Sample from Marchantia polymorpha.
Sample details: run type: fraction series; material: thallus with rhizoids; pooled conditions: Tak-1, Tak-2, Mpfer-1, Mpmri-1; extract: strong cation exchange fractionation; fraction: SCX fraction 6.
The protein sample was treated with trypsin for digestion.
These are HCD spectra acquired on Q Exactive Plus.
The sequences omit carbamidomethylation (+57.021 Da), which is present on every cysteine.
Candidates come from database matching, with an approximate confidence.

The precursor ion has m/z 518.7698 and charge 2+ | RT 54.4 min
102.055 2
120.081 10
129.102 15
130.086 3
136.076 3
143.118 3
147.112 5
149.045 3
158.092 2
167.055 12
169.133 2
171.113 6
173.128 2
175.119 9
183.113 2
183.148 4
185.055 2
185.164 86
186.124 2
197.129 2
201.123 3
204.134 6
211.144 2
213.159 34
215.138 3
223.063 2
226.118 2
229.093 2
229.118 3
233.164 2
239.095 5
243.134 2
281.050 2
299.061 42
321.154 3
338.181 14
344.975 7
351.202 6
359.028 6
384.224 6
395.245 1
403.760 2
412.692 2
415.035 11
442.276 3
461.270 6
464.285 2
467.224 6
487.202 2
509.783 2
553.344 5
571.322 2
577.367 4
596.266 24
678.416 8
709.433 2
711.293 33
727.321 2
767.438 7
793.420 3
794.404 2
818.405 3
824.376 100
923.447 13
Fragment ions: y1 +R (175.12), y2 +Y (338.18), y3 +E (467.22), y4 +E (596.27), y5 +D (711.29), y6 +L (824.38), y6++ (412.69), y7 +V (923.45), b2 +LV (213.16), y1-NH3 (158.09), y2-NH3 (321.15), a2 (185.16), int LD-CO (201.12), int LD (229.12), int LDEE (487.20), E immonium (102.06), Y immonium (136.08)
What it could be:
1. LVLDEEYR (high, 99%)
PTMs: none
Chemical formula: C46H73N11O16
Monoisotopic mass: 1035.5237 Da
Explained intensity: 60%
Bonds covered: 7 of 7
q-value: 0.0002
Measured neutral mass: 1035.525 Da
Apparently also in the isolation window: DDKTLLFGK [z=2] - y1 (147.11), y2 (204.13), y3 (351.20), y4 (464.29), y5 (577.37), y6 (678.42)